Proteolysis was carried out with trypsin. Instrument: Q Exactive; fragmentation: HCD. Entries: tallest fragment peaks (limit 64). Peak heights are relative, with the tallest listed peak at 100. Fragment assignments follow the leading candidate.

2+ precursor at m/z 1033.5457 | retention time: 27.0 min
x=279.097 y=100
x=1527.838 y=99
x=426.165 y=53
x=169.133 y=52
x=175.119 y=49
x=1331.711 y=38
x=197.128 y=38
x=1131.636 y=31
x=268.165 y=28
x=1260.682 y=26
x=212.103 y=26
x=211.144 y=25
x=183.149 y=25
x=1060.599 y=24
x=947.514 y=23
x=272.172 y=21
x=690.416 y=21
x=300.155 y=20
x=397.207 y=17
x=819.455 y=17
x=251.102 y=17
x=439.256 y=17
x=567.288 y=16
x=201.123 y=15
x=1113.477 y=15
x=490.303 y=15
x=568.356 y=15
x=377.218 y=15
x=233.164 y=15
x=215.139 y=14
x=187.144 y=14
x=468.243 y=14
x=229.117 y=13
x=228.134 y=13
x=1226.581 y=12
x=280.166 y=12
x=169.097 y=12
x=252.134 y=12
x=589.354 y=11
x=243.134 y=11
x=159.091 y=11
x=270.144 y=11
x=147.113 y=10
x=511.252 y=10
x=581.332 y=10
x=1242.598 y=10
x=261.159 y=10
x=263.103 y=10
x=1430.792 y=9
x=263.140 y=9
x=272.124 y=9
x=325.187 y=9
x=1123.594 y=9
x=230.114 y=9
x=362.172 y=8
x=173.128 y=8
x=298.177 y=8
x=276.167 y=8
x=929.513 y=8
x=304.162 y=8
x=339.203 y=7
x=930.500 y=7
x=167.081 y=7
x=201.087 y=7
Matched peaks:
279.097 → b2
1527.838 → y14
426.165 → b3
169.133 → int. PV-CO
175.119 → y1
1331.711 → y12
197.128 → int. PV
1131.636 → y10
268.165 → int. PVA
1260.682 → y11
211.144 → int. LP
183.149 → int. LP-CO
1060.599 → y9
947.514 → y8
690.416 → y6
300.155 → int. VAE
397.207 → int. PVAE
819.455 → y7
251.102 → a2
201.123 → int. SL
490.303 → y4
377.218 → y3
233.164 → int. FL-CO
215.139 → int. LT
187.144 → int. LT-CO
468.243 → int. PVAEA
581.332 → int. PVAEAL
261.159 → int. FL
263.103 → int. DF
1430.792 → y13
272.124 → int. AEA
173.128 → int. SL-CO
276.167 → y2
929.513 → y8-H2O
930.500 → y8-NH3
201.087 → int. AE
Candidate: YDFLPVAEALQESLLTTR (prob. 99%)
Elemental formula: C94H148N22O30; Calculated mass: 2065.0732 Da; Precursor error: +1.8 ppm; Share of listed intensity explained: 73%; Bond coverage: 15 of 17; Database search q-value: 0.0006; Measured neutral mass: 2065.077 Da